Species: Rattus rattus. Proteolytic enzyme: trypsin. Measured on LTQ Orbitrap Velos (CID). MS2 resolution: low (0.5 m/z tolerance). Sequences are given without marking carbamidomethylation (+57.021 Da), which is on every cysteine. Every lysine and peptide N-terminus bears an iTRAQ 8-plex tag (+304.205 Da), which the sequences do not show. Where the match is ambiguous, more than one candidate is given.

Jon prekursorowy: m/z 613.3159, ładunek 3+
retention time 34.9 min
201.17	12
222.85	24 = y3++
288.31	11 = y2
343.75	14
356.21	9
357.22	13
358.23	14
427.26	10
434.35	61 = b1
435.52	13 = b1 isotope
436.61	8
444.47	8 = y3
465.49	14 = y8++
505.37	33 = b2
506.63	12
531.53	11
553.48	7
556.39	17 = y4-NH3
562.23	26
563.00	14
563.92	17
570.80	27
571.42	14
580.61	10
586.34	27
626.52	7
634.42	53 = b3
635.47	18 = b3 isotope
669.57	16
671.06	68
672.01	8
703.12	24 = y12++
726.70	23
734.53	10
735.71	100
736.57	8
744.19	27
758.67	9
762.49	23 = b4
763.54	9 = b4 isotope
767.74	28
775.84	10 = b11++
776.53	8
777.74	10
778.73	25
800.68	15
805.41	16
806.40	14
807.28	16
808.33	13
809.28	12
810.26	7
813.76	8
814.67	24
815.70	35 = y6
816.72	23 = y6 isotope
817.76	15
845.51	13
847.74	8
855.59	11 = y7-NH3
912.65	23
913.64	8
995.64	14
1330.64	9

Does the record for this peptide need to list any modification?
Yes, it bears oxidation on M5.

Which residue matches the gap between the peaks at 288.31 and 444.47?
The separation is 156.16, consistent with arginine (R) at residue mass 156.10.

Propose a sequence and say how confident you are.
EAEQM(+15.99)GGELERLR
Conf.: near certain, 99%